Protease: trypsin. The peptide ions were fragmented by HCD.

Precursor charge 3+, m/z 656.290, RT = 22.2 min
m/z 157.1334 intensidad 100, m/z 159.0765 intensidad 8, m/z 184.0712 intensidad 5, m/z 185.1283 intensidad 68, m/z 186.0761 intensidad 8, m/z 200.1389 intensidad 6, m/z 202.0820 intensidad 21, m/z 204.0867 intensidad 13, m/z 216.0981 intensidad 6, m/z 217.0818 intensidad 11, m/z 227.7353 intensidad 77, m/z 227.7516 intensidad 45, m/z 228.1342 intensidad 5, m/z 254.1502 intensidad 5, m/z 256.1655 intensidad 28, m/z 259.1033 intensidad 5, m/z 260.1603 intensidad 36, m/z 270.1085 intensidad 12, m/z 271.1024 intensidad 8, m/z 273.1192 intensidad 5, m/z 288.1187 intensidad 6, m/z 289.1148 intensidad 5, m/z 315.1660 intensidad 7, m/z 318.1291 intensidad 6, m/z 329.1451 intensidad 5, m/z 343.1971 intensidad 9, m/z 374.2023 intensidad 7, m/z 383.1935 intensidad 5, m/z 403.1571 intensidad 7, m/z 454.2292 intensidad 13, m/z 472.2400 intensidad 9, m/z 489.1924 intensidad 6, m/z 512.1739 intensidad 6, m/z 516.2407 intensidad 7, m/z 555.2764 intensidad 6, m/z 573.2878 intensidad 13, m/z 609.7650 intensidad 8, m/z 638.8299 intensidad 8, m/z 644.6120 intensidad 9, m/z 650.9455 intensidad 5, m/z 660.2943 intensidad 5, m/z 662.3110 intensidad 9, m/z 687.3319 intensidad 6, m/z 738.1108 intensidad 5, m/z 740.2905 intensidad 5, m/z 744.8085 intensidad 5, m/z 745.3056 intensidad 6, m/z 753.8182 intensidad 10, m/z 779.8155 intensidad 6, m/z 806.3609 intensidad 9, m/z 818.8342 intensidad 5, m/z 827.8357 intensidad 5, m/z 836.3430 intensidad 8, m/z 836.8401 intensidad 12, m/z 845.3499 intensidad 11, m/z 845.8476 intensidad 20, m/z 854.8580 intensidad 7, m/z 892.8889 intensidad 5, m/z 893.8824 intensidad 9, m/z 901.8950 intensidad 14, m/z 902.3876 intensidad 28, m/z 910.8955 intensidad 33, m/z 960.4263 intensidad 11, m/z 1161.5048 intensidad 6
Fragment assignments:
* 260.1603 = y2
* 374.2023 = y3
* 662.3110 = y6
* 806.3609 = y8
* 185.1283 = b2
* 256.1655 = b3
* 343.1971 = b4
* 472.2400 = b5
* 573.2878 = b6
* 687.3319 = b7
* 960.4263 = b10
* 1161.5048 = b12
* 902.3876 = y9-H2O
* 454.2292 = b5-H2O
* 555.2764 = b6-H2O
* 157.1334 = a2
* 159.0765 = int. AS
* 184.0712 = int. SN-H2O
* 200.1389 = int. NI-CO
* 202.0820 = int. SN
* 216.0981 = int. TN
* 217.0818 = int. SE
* 228.1342 = int. NI
* 259.1033 = int. SNG
* 270.1085 = int. ASE-H2O
* 271.1024 = int. SNS-H2O
* 273.1192 = int. TNG
* 288.1187 = int. ASE
* 289.1148 = int. SNS
* 315.1660 = int. SNI
* 318.1291 = int. SET
* 403.1571 = int. NSSN
Assignment: ALASETNGTDSNGSNSSNIQ [firm, 99%]
Mods: none
Molecular formula: C75H123N25O37
Calculated monoisotopic mass: 1965.8512 Da
Observed mass: 1965.848 Da